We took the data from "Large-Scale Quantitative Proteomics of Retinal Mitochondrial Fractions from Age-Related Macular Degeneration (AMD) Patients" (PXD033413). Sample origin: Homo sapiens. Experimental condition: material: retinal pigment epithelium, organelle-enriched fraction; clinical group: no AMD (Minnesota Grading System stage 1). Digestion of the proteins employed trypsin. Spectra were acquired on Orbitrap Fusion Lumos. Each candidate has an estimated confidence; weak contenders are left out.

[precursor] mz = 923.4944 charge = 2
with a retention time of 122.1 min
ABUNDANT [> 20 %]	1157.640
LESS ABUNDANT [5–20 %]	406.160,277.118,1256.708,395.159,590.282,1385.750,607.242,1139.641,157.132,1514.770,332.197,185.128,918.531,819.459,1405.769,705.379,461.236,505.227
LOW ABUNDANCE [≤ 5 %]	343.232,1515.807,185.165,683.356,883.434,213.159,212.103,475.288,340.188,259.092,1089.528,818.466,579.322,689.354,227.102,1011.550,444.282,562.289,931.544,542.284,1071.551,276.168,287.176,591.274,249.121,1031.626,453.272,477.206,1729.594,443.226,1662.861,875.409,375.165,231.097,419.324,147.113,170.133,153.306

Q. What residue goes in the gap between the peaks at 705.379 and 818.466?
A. The gap comes to 113.087. The residue that fits is leucine or isoleucine (L/I), residue mass 113.084.

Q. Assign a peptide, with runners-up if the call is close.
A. ALFEEVPELLTEAEKK
Chance of being right: 99%

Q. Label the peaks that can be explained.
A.
y1 147.113
y4 475.288
y6 705.379
y7 818.466
y8 931.544
y10 1157.640
y10^2 579.322
y11 1256.708
y12 1385.750
b2 185.128
b3 332.197
b4 461.236
b5 590.282
b6 689.354
y10-H2O 1139.641
b4-H2O 443.226
a2 157.132
a5 562.289
int. PE 227.102
int. TE 231.097
int. FE-CO 249.121
int. EE 259.092
int. FE 277.118
int. PEL 340.188
int. FEE 406.160
int. PELL 453.272
int. FEEV 505.227
int. PELLTE 683.356
Probably mixed in: FKPSYVHSFGLTPNYIVFVETPVK [z=3] - b2 276.168, y3 343.232, y4 444.282, y7 819.459, y8 918.531, y12 1405.769